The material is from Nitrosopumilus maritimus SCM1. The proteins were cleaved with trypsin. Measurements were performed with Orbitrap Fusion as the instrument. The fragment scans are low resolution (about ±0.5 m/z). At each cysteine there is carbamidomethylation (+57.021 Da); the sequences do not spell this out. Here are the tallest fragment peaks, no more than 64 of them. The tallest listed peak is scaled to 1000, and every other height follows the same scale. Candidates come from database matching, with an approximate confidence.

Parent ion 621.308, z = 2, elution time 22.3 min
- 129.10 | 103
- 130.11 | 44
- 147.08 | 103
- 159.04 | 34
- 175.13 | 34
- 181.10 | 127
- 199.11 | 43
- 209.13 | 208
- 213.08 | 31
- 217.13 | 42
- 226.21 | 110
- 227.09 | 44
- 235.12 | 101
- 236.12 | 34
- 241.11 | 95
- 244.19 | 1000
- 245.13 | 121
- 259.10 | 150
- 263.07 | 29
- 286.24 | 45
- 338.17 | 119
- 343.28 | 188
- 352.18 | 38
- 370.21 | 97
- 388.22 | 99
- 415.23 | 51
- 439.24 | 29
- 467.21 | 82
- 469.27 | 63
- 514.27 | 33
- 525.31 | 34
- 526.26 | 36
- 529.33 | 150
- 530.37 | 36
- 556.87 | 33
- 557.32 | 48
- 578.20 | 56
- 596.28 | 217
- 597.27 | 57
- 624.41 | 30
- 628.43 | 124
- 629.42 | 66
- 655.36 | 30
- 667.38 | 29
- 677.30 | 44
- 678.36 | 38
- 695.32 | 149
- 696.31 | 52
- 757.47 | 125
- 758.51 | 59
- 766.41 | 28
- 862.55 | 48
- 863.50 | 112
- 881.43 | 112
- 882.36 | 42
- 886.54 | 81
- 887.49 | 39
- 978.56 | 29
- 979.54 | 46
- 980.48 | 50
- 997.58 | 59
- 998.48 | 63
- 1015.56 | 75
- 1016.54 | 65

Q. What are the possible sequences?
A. EPEEEVWVPK (prob. 0.99)

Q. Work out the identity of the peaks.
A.
- y2, 244.19
- b5-H2O, 596.28
- b2-H2O, 209.13
- y3, 343.28
- y4, 529.33
- b6-H2O, 695.32
- y6, 757.47
- y5, 628.43
- b3-H2O, 338.17
- b7-H2O, 881.43
- y2-H2O, 226.21
- y1-H2O, 129.10
- y1, 147.08
- y6-H2O 2+, 370.21
- b4-H2O, 467.21
- y7, 886.54
- y8, 1015.56
- y5 isotope, 629.42
- y6 isotope, 758.51
- y8-H2O, 997.58
- b5-H2O isotope, 597.27
- b6-H2O isotope, 696.31
- b8-H2O, 980.48
- a2, 199.11
- b7-H2O isotope, 882.36
- y7 isotope, 887.49
- y4 isotope, 530.37
- imm(W), 159.04
- y9 2+, 556.87

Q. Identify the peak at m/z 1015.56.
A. The m/z 1015.56 peak is y8, meaning the last 8 residues (EEEVWVPK), charge 1+.

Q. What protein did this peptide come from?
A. Small ribosomal subunit protein uS5 (Nmar_0399, A9A596), residues 40 to 49.

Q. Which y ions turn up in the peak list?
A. y1, y2, y3, y4, y5, y6, y7, y8 and y9.

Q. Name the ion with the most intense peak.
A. The ion y2 accounts for m/z 244.19: the last 2 residues (PK), charge 1+.